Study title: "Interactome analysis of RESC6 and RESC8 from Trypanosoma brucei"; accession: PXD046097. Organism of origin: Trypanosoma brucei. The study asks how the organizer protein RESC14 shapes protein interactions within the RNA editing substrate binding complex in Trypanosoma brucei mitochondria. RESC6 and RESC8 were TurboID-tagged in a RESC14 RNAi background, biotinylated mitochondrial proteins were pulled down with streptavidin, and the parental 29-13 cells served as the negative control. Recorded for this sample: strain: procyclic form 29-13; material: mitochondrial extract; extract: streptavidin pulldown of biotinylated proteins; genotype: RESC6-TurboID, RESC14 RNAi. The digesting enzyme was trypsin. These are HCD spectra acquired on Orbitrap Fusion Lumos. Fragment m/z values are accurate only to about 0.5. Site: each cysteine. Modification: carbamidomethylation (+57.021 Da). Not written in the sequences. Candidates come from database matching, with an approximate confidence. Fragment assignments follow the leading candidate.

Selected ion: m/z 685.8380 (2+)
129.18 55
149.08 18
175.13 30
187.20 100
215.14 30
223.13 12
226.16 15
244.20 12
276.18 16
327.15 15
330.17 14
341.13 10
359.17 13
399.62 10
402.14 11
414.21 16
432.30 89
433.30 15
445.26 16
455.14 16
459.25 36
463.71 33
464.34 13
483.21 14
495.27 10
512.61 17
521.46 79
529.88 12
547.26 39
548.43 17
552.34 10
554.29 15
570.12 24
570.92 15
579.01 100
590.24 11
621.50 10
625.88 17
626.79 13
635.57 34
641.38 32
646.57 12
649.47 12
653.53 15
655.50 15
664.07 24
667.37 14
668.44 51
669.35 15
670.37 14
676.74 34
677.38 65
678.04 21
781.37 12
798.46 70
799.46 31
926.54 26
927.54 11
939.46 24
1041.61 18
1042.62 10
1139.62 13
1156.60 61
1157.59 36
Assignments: 175.13 is y(1), 187.20 is a(2), 215.14 is b(2), 276.18 is y(2), 330.17 is b(3), 432.30 is y(4), 433.30 is y(4) isotope, 445.26 is b(4), 463.71 is y(8)++, 521.46 is y(9)++, 547.26 is y(5), 548.43 is y(5) isotope, 579.01 is y(10)++, 635.57 is y(11)++, 667.37 is y(6)-NH3, 676.74 is p-H2O++, 781.37 is y(7)-NH3, 798.46 is y(7), 799.46 is y(7) isotope, 926.54 is y(8), 927.54 is y(8) isotope, 939.46 is b(8), 1041.61 is y(9), 1042.62 is y(9) isotope, 1156.60 is y(10), 1157.59 is y(10) isotope
Rank 1: TLDDKNHDGVTR - very strong
Chemical formula: C55H91N19O22 | Monoisotopic mass: 1369.6586 Da | Error: +2.1 ppm | Intensity explained: 57% | Bond coverage: 9 of 11 | Source protein: Uncharacterized protein (Tb03.30P12.1020, Q57ZA6) | Neutral mass: 1369.661 Da